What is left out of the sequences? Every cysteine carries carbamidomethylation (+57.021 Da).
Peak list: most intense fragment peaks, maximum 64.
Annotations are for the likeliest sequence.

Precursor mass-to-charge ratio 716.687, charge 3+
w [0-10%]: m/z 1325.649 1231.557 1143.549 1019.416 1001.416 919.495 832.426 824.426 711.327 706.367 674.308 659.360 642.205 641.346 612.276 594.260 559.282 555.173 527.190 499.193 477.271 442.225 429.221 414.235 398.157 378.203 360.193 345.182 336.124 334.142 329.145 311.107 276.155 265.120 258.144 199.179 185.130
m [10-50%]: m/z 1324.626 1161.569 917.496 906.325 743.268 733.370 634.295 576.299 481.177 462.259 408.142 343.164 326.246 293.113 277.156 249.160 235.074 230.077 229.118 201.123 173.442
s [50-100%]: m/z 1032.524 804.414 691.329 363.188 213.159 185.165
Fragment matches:
a2 185.165
int DI-CO 201.123
b2 213.159
int DI 229.118
int DN 230.077
int SM[Oxidation] 235.074
int IY-CO 249.160
y2-H2O 258.144
int YT 265.120
y2 276.155
int IY 277.156
int YE 293.113
int M[Oxidation]Y 311.107
b3 326.246
int DNV 329.145
int TSM[Oxidation] 336.124
int IDN 343.164
y3-H2O 345.182
int IYT-H2O 360.193
y3 363.188
int IYT 378.203
int YED 408.142
y4 462.259
int VIYT 477.271
int M[Oxidation]YED 555.173
y5-NH3 559.282
y5 576.299
y6-NH3 674.308
y6 691.329
y7 804.414
b7 824.426
y8 917.496
y9 1032.524
y10-H2O 1143.549
y10 1161.569
b10 1231.557
y11 1324.626
Sequence: IVIYTSM[Oxidation]YEDIIDNVSEK (99%)
PTMs: oxidation on M7
Formula: C95H150N20O34S
Matched intensity: 77%
Cleavages seen: 12 of 17
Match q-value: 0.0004
Taxon: Fusobacterium nucleatum
Precursor neutral mass: 2147.039 Da
Stretches of unproven order: I1-V2, Y4-M7, E17-K18

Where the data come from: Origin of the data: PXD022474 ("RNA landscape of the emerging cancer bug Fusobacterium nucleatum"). In terms of species, the sample is from Fusobacterium nucleatum subsp. nucleatum ATCC 23726. Experimental condition: strain: ATCC 23726. Enzyme used for proteolysis: trypsin. The measurements used Orbitrap Fusion as the mass spectrometer and HCD for fragmentation.